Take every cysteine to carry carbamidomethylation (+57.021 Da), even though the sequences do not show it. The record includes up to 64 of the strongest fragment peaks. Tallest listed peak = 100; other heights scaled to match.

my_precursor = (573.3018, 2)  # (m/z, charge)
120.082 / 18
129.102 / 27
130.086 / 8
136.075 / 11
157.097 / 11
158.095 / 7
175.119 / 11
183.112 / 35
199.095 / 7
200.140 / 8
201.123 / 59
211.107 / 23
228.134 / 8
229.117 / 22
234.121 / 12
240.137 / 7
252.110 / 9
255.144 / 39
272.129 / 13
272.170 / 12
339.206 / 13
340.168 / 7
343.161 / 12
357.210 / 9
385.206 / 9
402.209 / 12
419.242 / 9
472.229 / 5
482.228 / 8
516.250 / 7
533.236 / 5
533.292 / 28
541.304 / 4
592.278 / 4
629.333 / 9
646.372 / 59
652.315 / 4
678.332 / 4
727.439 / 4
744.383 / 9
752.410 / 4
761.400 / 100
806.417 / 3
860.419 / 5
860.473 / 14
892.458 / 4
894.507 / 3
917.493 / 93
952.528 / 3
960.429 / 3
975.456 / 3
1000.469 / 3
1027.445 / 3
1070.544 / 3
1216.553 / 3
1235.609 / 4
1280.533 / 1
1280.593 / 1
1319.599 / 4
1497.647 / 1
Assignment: EVGVDINFPR - secure
Mods: none; Calculated mass: 1144.5877 Da; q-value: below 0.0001; Precursor neutral mass: 1144.589 Da; Residues whose order the peaks leave open: E1-V2
Fragment matches: 120.082 imm F, 129.102 int. VG-CO, 157.097 int. VG, 158.095 y1-NH3+, 175.119 y1+, 200.140 int. IN-CO, 201.123 a2+, 211.107 b2-H2O+, 228.134 int. IN, 229.117 b2+, 255.144 y2-NH3+, 272.170 y2+, 343.161 int. DIN, 385.206 b4+, 402.209 y3-NH3+, 419.242 y3+, 482.228 b5-H2O+, 516.250 y4-NH3+, 533.292 y4+, 629.333 y5-NH3+, 646.372 y5+, 744.383 y6-NH3+, 761.400 y6+, 860.473 y7+, 917.493 y8+

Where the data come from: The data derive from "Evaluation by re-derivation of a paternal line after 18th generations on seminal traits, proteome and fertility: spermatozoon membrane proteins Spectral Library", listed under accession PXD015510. Origin (species): Oryctolagus cuniculus cuniculus. Sample details: strain: paternal line R; material: spermatozoa. Proteolysis was carried out with trypsin. Data were collected on TripleTOF 5600.